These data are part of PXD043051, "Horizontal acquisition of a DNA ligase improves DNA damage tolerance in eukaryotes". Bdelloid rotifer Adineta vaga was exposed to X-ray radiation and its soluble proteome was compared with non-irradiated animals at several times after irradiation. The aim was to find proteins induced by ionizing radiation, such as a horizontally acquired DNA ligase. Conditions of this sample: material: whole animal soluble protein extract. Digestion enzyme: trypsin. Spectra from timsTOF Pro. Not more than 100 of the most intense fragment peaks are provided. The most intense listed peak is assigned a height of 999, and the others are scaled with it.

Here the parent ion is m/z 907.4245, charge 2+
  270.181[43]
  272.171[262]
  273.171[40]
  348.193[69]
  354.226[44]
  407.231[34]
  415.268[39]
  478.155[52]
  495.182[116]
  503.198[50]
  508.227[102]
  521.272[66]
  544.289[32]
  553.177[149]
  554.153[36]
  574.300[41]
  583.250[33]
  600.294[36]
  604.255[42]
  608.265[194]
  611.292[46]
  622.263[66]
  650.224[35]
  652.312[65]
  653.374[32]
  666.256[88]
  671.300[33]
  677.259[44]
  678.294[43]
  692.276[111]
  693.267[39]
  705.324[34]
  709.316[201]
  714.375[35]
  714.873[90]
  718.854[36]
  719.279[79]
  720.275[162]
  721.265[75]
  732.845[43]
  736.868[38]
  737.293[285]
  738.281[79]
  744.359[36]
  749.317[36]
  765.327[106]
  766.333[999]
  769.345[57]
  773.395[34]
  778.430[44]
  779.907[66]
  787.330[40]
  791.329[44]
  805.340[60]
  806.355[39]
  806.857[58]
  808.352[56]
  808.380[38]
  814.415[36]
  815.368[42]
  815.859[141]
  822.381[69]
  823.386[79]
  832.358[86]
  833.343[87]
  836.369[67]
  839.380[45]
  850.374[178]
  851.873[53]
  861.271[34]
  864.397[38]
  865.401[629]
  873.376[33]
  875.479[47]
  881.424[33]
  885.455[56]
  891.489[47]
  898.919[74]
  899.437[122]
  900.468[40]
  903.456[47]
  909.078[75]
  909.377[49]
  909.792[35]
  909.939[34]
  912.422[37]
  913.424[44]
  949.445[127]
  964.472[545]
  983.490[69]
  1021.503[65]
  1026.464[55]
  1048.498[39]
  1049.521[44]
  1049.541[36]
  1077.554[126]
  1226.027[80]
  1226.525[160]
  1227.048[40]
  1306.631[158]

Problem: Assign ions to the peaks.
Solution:
495.182	y3
608.265	y4
709.316	y5
766.333	y6
865.401	y7
964.472	y8
1077.554	y9
1306.631	y11
815.368	y13^2
348.193	b3
508.227	b4
622.263	b5
737.293	b6
850.374	b7
949.445	b8
478.155	y3-NH3
749.317	y6-NH3
806.355	y13-H2O^2
806.857	y13-NH3^2
604.255	b5-H2O
719.279	b6-H2O
720.275	b6-NH3
832.358	b7-H2O
833.343	b7-NH3
822.381	a7
898.919	parent-NH3^2

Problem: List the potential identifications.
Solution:
#1 LAYC[Carbamidomethyl]NDIVVGTLC[Carbamidomethyl]C[Carbamidomethyl]R (prob. 99%)

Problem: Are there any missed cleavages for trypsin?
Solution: There are none.

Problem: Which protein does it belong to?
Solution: N-terminal methionine N(alpha)-acetyltransferase NatE (EDS130_LOCUS23143, A0A813WXK1, Adineta ricciae), residues 67 to 81; the same sequence is also encoded elsewhere (other genes: 1).

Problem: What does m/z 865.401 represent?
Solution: For m/z 865.401, the assignment is y7: the last 7 residues (VGTLCCR), charge 1+.